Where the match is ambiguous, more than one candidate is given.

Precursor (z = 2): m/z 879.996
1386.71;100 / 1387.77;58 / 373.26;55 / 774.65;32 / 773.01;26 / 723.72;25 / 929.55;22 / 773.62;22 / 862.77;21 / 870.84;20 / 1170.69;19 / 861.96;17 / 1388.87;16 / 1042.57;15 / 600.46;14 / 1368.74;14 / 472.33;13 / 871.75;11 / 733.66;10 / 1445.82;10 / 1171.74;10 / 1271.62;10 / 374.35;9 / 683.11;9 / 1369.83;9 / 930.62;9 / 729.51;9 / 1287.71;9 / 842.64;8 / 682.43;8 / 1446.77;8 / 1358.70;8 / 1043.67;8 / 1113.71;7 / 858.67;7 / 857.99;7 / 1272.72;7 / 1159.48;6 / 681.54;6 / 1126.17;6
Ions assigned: y3 +PEK = 373.26 | y4 +V = 472.33 | y5 +K = 600.46 | y6 +E = 729.51 | y7 +L = 842.64 | y8 +S = 929.55 | y9 +L = 1042.57 | y10 +A = 1113.71 | y11 +G = 1170.69 | y12 +T = 1271.62 | y13 +S = 1358.70 | y14 +S = 1445.82 | y14(2+) = 723.72 | y15(2+) +V = 773.01 | b12 = 1159.48 | b13 +K = 1287.71 | b14 +V = 1386.71 | b14-H2O = 1368.74 | precursor-H2O(2+) = 870.84 | y3 M+1 = 374.35 | y8 M+1 = 930.62 | y9 M+1 = 1043.67 | y11 M+1 = 1171.74 | y12 M+1 = 1272.72 | b14-H2O M+1 = 1369.83 | b14 M+1 = 1387.77 | y14 M+1 = 1446.77
Likeliest peptide: TIVSSTGALSLEKVPEK [very strong]
Modifications: none
Formula: C77H135N19O27
Monoisotopic mass: 1757.9775 Da
Share of listed intensity explained: 75%
Bonds covered: 13 of 16
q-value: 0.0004
Order not shown by the fragments: T1-I2, P15-K17

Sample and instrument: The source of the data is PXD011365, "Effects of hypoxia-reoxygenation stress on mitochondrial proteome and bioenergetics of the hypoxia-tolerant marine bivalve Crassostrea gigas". Material from Magallana gigas was analysed. The sample: material: gill mitochondria. Protease: trypsin. Ion dissociation was performed by CID. The fragment scans are low resolution (about ±0.5 m/z).